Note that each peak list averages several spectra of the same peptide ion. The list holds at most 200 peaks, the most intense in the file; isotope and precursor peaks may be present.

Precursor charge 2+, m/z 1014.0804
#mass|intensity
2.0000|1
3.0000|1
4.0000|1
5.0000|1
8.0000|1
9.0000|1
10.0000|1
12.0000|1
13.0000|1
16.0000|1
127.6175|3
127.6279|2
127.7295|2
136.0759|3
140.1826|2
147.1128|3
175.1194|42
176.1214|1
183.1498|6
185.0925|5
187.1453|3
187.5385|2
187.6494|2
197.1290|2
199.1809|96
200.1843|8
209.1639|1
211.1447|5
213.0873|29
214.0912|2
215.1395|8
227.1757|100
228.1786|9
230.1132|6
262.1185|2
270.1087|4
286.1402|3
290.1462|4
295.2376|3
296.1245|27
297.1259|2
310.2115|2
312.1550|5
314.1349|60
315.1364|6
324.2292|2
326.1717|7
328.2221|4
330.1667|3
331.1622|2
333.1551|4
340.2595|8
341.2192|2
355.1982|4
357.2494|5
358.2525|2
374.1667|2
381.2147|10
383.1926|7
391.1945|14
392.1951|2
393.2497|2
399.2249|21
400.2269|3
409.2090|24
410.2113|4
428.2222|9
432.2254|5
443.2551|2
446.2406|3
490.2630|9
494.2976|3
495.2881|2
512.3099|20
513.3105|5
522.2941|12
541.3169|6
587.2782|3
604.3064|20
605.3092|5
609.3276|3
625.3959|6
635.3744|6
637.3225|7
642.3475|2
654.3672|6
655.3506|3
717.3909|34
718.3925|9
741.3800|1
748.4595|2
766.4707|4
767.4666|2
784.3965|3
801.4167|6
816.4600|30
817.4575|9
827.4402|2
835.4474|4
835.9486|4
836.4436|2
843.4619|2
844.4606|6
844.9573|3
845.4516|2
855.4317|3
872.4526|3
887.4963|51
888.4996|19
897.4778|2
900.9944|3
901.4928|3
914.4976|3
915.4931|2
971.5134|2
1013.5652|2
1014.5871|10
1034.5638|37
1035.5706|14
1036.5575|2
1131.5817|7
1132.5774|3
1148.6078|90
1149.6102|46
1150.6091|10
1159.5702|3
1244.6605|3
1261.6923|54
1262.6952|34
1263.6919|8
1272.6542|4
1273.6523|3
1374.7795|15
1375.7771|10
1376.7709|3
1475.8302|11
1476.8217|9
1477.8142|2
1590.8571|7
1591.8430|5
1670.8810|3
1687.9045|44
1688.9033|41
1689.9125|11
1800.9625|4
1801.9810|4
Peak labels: 175.12 y1, 176.12 y1 M+1, 183.15 int. LP-CO, 185.09 int. PD-CO, 187.15 int. TL-CO, 197.13 int. TL-H2O, 199.18 a2, 200.18 a2 M+1, 209.16 b2-H2O, 211.14 int. LP, 213.09 int. PD, 214.09 int. PD M+1, 215.14 int. TL, 227.18 b2, 228.18 b2 M+1, 262.12 int. NF, 290.15 y2, 296.12 int. PDT-H2O, 297.13 int. PDT-H2O M+1, 310.21 int. TLI-H2O, 312.16 int. DTL-H2O, 314.13 int. PDT, 315.14 int. PDT M+1, 324.23 int. ILP, 326.17 int. LPD, 328.22 int. TLI, 330.17 int. DTL, 333.16 int. NFA, 340.26 b3, 341.22 int. LIN, 374.17 y3-NH3, 391.19 y3, 392.20 y3 M+1, 432.23 int. NFAV, 443.26 int. DTLI, 446.24 int. INFA, 490.26 y4, 587.28 y5-NH3, 604.31 y5, 605.31 y5 M+1, 635.37 b6-H2O, 717.39 y6, 718.39 y6 M+1, 748.46 b7-H2O, 766.47 b7, 767.47 b7 M+1, 816.46 y7, 817.46 y7 M+1, 835.45 y15-H2O++, 835.95 y15-H2O++ M+1, 836.44 y15-H2O++ M+2, 844.46 y15++, 844.96 y15++ M+1, 845.45 y15++ M+2, 887.50 y8, 888.50 y8 M+1, 900.99 y16++, 901.49 y16++ M+1, 1034.56 y9, 1035.57 y9 M+1, 1036.56 y9 M+2, 1131.58 y10-NH3, 1132.58 y10-NH3 M+1, 1148.61 y10, 1149.61 y10 M+1, 1150.61 y10 M+2, 1244.66 y11-NH3, 1261.69 y11, 1262.70 y11 M+1, 1263.69 y11 M+2, 1374.78 y12, 1375.78 y12 M+1, 1376.77 y12 M+2, 1475.83 y13, 1476.82 y13 M+1, 1477.81 y13 M+2, 1590.86 y14, 1591.84 y14 M+1, 1670.88 y15-NH3, 1687.90 y15, 1688.90 y15 M+1, 1689.91 y15 M+2
Ranking:
#1 LILPDTLINFAVLNVTDR (confidence 0.99)
PTMs: none; Calculated mass: 2026.1463 Da; Matched intensity: 82%; Backbone bonds with an ion: 16 of 17

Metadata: The biological material was derived from Escherichia coli. Fragmentation mode: HCD.